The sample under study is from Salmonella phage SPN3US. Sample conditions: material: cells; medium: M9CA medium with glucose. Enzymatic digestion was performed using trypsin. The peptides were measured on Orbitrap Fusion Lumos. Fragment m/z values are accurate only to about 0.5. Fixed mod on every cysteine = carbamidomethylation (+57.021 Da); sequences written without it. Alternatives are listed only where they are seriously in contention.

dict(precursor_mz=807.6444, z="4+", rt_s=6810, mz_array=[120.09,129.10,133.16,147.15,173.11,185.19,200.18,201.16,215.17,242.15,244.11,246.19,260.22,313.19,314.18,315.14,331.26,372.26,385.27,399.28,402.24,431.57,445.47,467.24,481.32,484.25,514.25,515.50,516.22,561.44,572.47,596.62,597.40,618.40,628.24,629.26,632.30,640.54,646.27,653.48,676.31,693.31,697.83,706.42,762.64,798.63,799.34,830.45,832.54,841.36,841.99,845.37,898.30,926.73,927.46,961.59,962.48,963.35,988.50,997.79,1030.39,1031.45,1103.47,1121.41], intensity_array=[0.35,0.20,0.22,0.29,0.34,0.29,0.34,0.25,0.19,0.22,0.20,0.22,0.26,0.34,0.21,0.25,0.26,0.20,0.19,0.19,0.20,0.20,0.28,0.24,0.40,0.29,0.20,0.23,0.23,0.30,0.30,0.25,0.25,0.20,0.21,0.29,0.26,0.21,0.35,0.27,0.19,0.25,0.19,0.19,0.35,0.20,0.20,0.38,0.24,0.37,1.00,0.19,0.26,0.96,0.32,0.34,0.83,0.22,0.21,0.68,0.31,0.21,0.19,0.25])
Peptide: TAGSSGANPFACIAAGIASLW(+31.99)GPAHGGANEAALK
Posterior probability: 0.35
Alternatives: something else 0.65
Observed mass: 3226.548 Da
Matched peaks: 120.09: Imm-F, 129.10: y1-H2O, 147.15: y1, 173.11: b2, 260.22: y2, 313.19: y3-H2O, 331.26: y3, 385.27: y4-NH3, 402.24: y4, 484.25: y10++, 514.25: b7-H2O or y5-NH3, 561.44: y17+++ or b12++, 628.24: b8-H2O, 629.26: b8-NH3, 646.27: b8, 762.64: y15++, 830.45: y9, 832.54: y17-H2O++, 841.36: y17++, 898.30: y18++, 926.73: y19++, 961.59: b11, 962.48: y20++, 997.79: y21++, 1103.47: b12-H2O, 1121.41: b12